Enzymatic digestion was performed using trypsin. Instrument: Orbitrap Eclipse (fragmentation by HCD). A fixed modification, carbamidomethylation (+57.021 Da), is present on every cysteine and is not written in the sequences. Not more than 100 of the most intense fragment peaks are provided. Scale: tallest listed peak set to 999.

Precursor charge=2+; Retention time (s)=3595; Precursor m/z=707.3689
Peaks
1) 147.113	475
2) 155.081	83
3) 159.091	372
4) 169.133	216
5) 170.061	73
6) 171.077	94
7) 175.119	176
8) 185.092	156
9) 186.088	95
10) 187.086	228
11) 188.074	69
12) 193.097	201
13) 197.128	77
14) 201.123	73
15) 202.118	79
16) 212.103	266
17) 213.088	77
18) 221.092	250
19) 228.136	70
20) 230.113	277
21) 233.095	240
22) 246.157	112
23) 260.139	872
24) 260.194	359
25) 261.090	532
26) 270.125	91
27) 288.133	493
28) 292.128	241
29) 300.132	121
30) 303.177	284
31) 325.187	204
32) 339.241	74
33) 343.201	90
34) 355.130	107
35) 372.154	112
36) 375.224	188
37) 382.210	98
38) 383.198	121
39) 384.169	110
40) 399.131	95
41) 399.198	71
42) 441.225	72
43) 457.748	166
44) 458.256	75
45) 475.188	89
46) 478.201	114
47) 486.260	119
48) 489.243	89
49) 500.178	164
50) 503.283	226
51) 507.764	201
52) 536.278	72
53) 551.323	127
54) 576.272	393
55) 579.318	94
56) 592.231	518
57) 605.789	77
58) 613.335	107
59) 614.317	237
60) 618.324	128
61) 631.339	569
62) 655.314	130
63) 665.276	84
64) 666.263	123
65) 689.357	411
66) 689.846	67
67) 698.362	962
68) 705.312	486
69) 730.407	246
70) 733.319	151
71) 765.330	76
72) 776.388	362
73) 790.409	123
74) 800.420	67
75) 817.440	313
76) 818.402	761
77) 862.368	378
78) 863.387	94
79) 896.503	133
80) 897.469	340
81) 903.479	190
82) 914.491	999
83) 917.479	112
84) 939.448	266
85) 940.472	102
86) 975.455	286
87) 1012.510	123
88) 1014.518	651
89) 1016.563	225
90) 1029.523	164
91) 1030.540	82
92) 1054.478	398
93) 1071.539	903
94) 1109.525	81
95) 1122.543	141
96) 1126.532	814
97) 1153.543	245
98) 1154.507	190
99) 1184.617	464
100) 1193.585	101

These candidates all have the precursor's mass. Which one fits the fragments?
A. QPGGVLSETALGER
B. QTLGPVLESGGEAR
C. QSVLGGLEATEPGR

Answer: B
Looking at matched b and y ions, we get 2 for A, 14 for B and 1 for C.

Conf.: high
Peak annotations: y1 (175.119) | a2 (202.118) | b2-H2O (212.103) | b2-NH3 (213.088) | b2 (230.113) | y2 (246.157) | b3-H2O (325.187) | b3 (343.201) | b4-H2O (382.210) | b4-NH3 (383.198) | y5 (489.243) | y10 2+ (507.764) | y11 2+ (536.278) | y6 (576.272) | b6-NH3 (579.318) | prec-H2O 2+ (698.362) | y7 (705.312) | y8 (818.402) | y9 (917.479) | y10 (1014.518) | y11 (1071.539) | y12 (1184.617)
Likely co-fragmented peptide: GQNVLLTENAEVK/2 at m/z 707.88, with y1 (147.113) | b2 (186.088) | b3 (300.132) | y3 (375.224) | b4 (399.198) | y8 (903.479) | y9 (1016.563)